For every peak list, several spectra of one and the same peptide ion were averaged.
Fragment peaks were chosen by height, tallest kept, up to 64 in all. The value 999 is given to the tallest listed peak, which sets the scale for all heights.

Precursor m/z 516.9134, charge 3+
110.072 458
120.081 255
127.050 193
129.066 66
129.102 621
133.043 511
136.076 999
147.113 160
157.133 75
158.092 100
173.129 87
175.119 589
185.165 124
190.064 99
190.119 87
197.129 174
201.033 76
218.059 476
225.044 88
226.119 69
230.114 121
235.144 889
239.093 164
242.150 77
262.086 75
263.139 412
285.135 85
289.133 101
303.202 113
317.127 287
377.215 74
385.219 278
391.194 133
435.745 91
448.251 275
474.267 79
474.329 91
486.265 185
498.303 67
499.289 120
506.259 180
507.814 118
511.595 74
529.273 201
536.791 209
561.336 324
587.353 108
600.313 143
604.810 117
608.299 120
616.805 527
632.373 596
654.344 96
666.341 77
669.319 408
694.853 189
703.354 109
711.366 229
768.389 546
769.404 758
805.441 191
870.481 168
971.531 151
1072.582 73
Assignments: 632.37 [y6]; 175.12 [y1]; 616.81 [y11^2+]; 133.04 [a1]; 218.06 [b2]; 110.07 [imm. H]; 561.34 [y5]; 317.13 [b3]; 385.22 [y7^2+]; 448.25 [y4]; 536.79 [y10^2+]; 694.85 [y13^2+]; 486.27 [y9^2+]; 870.48 [y8]; 971.53 [y9]; 608.30 [y11-17^2+]; 289.13 [a3]; 158.09 [y1-17]; 190.06 [a2]; 435.75 [y8^2+]; 666.34 [y12^2+]; 262.09 [int C[Carbamidomethyl]T]; 1072.58 [y10]
Candidate: C[Carbamidomethyl]GVC[Carbamidomethyl]TTTHALSSVR - 99%
Modifications: carbamidomethylation on C1 and carbamidomethylation on C4 | Explained intensity: 40% | Taxon: Escherichia coli | Residues whose order the peaks leave open: S11-V13

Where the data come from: The specimen is from Escherichia coli. Method used for fragmentation: HCD.